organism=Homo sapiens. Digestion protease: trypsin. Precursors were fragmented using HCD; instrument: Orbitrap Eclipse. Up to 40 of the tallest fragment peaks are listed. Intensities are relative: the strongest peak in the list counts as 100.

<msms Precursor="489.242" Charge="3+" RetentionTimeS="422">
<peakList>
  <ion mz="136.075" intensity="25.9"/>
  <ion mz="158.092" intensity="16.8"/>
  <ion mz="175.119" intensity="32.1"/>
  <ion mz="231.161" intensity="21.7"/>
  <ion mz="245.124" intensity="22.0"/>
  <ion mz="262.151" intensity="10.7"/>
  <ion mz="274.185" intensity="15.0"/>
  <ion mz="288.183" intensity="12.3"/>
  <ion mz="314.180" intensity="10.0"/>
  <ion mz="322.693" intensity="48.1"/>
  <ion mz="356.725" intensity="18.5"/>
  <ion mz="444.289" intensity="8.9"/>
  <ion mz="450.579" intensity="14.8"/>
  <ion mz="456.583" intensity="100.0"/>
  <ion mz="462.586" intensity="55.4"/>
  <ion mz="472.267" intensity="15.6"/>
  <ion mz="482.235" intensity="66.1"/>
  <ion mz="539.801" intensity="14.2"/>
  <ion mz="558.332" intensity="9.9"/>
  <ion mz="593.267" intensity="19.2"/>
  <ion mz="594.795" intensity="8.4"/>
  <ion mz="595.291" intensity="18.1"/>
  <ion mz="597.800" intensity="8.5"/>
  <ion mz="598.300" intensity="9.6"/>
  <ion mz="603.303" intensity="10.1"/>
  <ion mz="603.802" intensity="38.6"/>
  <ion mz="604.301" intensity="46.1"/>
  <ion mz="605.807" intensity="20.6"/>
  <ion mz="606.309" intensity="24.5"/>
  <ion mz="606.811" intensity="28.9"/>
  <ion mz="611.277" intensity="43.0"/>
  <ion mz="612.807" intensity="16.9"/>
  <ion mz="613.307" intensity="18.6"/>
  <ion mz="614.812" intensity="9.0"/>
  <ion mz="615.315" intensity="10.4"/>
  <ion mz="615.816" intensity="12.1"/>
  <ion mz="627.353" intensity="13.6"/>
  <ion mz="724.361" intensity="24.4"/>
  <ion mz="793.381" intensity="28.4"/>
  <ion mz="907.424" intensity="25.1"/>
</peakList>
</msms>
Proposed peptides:
1. (+304.21)-RNS(+79.97)LEGYSR - almost certain
Modifications: a TMTpro tag on the N-terminus and phosphorylation on S3
Chemical formula: C52[13C]7H98N17[15N]2O22P
Backbone bonds with an ion: 7 of 8
Protein: Putative RNA-binding protein 15B (RBM15B, Q8NDT2)
Residues: 560-568
Neutral mass: 1464.704 Da
Order taken from the database: G6-Y7
Ions assigned:
Y immonium	136.075
y1-NH3	158.092
y1	175.119
b1++	231.161
y2-NH3	245.124
y2	262.151
b2++	288.183
b3-H3PO4++	322.693
prec-H3PO4+++	456.583
b6-H3PO4++	472.267
y4	482.235
b2-NH3	558.332
y5-H2O	593.267
y5	611.277
y6	724.361
y7-H3PO4	793.381
y8-H3PO4	907.424